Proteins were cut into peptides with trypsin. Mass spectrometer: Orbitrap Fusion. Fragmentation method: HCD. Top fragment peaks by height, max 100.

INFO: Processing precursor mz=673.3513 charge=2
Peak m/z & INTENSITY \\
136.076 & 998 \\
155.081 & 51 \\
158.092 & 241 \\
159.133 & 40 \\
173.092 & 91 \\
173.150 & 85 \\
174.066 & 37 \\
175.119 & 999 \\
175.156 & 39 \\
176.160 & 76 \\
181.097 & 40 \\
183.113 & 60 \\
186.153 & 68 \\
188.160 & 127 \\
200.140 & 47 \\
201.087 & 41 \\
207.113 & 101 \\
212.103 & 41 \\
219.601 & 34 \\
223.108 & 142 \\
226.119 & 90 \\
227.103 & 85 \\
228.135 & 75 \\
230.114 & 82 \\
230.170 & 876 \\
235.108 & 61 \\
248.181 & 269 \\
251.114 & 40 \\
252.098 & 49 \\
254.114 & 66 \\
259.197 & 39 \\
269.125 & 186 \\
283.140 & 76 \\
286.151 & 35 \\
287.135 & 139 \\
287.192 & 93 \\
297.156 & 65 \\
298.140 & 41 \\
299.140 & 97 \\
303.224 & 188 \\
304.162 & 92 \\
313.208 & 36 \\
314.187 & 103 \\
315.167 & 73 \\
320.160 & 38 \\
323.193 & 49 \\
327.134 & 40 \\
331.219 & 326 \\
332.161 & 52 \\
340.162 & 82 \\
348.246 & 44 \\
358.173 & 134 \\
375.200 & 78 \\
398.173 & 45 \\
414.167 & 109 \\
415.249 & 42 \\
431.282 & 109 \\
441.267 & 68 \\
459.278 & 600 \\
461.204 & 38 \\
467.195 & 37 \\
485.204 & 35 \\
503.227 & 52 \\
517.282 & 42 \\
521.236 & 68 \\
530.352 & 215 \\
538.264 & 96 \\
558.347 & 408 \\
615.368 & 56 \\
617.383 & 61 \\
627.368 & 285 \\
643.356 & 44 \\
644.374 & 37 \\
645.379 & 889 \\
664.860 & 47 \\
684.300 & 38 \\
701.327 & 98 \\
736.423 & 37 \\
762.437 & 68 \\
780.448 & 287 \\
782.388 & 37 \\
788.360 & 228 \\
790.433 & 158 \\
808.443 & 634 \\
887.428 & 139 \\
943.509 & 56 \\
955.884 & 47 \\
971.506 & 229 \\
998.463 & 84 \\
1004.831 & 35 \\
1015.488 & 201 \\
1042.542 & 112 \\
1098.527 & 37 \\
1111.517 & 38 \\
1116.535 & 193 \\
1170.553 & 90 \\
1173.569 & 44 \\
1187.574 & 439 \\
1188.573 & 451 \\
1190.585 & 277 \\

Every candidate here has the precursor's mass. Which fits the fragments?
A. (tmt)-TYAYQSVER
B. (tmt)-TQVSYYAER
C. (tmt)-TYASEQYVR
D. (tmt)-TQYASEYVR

(tmt)-TQVSYYAER, labeled B. Totals of matched b and y ions: 5 for A, 15 for B, 3 for C and 5 for D.

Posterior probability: 99%
Explained peaks: y(1)+ = 175.119, y(2)+ = 304.162, y(3)+ = 375.200, y(4)+ = 538.264, y(5)+ = 701.327, y(6)+ = 788.360, y(7)+ = 887.428, y(8)+ = 1015.488, b(1)+ = 331.219, b(2)+ = 459.278, b(3)+ = 558.347, b(4)+ = 645.379, b(5)+ = 808.443, b(6)+ = 971.506, b(7)+ = 1042.542, y(1)-NH3+ = 158.092, y(2)-H2O+ = 286.151, y(2)-NH3+ = 287.135, y(3)-NH3+ = 358.173, y(4)-NH3+ = 521.236, y(5)-NH3+ = 684.300, y(8)-NH3+ = 998.463, b(2)-H2O+ = 441.267, b(4)-H2O+ = 627.368, b(5)-H2O+ = 790.433, a(1)+ = 303.224, a(2)+ = 431.282, a(3)+ = 530.352, a(4)+ = 617.383, a(5)+ = 780.448, a(6)+ = 943.509, internal AE-CO = 173.092, internal QV-CO = 200.140, internal AE = 201.087, internal YA-CO = 207.113, internal QV = 228.135, internal YA = 235.108, internal QVS-H2O = 297.156, internal YY-CO = 299.140, internal QVS = 315.167, internal YY = 327.134, internal YYA = 398.173, internal SYY = 414.167, internal SYYA = 485.204, Y immonium = 136.076, whole tag = 230.170